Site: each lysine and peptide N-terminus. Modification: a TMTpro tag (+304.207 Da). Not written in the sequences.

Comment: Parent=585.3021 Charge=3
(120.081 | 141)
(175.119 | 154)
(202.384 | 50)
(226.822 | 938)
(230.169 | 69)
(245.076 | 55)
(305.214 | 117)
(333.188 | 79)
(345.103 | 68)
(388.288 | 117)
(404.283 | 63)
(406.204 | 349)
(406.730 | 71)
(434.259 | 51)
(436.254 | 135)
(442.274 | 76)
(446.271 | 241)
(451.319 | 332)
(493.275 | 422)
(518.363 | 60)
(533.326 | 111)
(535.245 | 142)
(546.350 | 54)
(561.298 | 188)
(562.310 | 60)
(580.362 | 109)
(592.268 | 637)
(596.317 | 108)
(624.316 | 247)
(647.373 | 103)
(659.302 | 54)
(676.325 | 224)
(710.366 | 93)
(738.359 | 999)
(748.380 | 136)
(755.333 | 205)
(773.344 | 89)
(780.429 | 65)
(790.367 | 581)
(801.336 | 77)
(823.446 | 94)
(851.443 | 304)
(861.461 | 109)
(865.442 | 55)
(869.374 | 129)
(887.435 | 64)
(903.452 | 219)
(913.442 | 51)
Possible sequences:
* MGMNIINDDITGR (99%)
Molecular formula: C66[13C]7H125N19[15N]2O24S2
Theoretical neutral mass: 1752.8823 Da
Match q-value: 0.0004
Neutral mass: 1752.884 Da
Order not fixed by the main ion series: T11-G12
Annotation: 175.12 [y1], 333.19 [y3], 446.27 [y4], 561.30 [y5], 676.33 [y6], 790.37 [y7], 903.45 [y8], 436.25 [b1], 493.28 [b2], 624.32 [b3], 738.36 [b4], 851.44 [b5], 659.30 [y6-NH3], 773.34 [y7-NH3], 596.32 [a3], 710.37 [a4], 823.45 [a5], 345.10 [int(NDD)], 305.21 [cleaved tag]

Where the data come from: Digestion enzyme: trypsin. The peptides were measured on Orbitrap Fusion Lumos.